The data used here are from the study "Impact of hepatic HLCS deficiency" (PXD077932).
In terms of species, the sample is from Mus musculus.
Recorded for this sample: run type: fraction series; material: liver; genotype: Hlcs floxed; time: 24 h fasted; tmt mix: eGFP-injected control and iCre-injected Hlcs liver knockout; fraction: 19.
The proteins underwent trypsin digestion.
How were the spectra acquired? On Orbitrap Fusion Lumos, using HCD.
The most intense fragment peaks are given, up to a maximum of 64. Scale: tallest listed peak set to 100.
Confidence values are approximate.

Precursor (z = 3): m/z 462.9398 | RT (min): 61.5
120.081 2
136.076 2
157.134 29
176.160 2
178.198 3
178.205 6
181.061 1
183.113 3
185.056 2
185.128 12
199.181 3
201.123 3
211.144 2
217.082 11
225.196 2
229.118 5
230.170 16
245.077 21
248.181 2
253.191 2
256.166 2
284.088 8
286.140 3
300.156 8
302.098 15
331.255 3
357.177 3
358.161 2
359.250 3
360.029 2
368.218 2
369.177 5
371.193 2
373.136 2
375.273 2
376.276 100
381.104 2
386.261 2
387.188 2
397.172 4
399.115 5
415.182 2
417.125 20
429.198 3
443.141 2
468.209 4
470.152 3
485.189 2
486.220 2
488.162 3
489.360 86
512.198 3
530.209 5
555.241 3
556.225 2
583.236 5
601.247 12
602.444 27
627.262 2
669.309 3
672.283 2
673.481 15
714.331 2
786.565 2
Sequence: ALDEGDIALLK(+229.16)
P(correct): 0.99
Mods: a TMT 6/10/11-plex tag on K11
Elemental formula: C59[13C]4H108N13[15N]O20
Precursor error: +0.5 ppm
Matched intensity: 82%
Bond coverage: 9 of 10
From protein: 26S proteasome regulatory subunit 7 (Psmc2, P46471)
Organism: Mus musculus
Residues the ladder does not order: A1-L2
Peaks accounted for:
mz,ion
376.276,y1
489.360,y2
157.134,a2
602.444,y3
245.077,internal DE
417.125,internal DEGD
230.170,tag ion
673.481,y4
302.098,internal DEG
185.128,b2
601.247,b6
217.082,internal DE-CO
300.156,b3
284.088,internal DEG-H2O
583.236,b6-H2O
229.118,internal LD
468.209,b5-H2O
201.123,internal LD-CO
357.177,internal GDIA
286.140,internal GDI
429.198,b4
359.250,y1-NH3
486.220,b5
415.182,internal LDEG
714.331,b7
358.161,internal LDE
786.565,y5